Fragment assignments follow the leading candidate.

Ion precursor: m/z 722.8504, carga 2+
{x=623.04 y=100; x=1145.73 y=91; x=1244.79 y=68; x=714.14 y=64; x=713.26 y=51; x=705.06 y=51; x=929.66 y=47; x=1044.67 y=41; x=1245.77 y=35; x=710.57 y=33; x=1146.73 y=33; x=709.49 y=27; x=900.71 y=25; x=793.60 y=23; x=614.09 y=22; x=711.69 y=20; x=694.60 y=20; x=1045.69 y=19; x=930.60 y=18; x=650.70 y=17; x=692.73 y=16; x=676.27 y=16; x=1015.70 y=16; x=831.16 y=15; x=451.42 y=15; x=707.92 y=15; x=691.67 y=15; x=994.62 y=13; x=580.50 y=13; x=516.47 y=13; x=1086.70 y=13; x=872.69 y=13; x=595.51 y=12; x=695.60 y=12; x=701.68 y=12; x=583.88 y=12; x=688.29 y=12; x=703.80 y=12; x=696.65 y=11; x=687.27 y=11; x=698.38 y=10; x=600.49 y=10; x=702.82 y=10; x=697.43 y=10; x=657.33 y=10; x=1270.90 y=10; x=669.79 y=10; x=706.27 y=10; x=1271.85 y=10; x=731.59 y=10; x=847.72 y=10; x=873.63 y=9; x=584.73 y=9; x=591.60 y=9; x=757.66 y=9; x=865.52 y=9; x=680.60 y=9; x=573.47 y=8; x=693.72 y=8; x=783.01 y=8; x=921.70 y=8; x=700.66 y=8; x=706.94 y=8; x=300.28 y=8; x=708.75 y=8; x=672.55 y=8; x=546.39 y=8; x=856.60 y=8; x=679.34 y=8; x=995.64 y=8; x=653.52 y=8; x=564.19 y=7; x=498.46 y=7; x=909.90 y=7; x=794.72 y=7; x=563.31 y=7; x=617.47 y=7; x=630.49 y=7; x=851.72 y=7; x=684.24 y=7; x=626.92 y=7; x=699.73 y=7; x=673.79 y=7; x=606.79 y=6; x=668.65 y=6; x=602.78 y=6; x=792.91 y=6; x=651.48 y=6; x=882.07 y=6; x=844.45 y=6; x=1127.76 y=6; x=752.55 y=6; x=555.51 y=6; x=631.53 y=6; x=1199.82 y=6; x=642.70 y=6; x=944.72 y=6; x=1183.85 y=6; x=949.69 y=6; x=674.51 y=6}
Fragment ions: 451.42 -> y3 +YIR; 580.50 -> y4 +E; 709.49 -> y5 +E; 872.69 -> y6 +Y; 929.66 -> y7 +G; 1044.67 -> y8 +D; 1145.73 -> y9 +T; 1244.79 -> y10 +V; 623.04 -> y10(2+); 672.55 -> y11(2+) +V; 300.28 -> b3 +TVV; 516.47 -> b5 +TD; 573.47 -> b6 +G; 865.52 -> b8 +YE; 994.62 -> b9 +E; 1270.90 -> b11 +YI; 1127.76 -> y9-18; 498.46 -> b5-18; 555.51 -> b6-18; 714.14 -> prec-18(2+); 930.60 -> y7 isotope; 995.64 -> b9 isotope; 1045.69 -> y8 isotope; 1146.73 -> y9 isotope; 1245.77 -> y10 isotope; 1271.85 -> b11 isotope
Assignment: TVVTDGYEEYIR
Match confidence: 99%
Elemental formula: C64H97N15O23
Calculated monoisotopic mass: 1443.6882 Da
Matched intensity: 45%
Cleavages seen: 10 of 11
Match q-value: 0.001
Neutral mass: 1443.686 Da
Order not fixed by the main ion series: Y10-I11

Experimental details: Sample organism: Selaginella moellendorffii. Sample details: run type: fraction series; material: green tissue; extract: native protein extract, size exclusion chromatography; fraction: SEC fraction 26. Digestion protease: trypsin. Instrument used: Orbitrap Fusion Lumos. Fragments were measured at unit resolution, so match them within 0.5 m/z.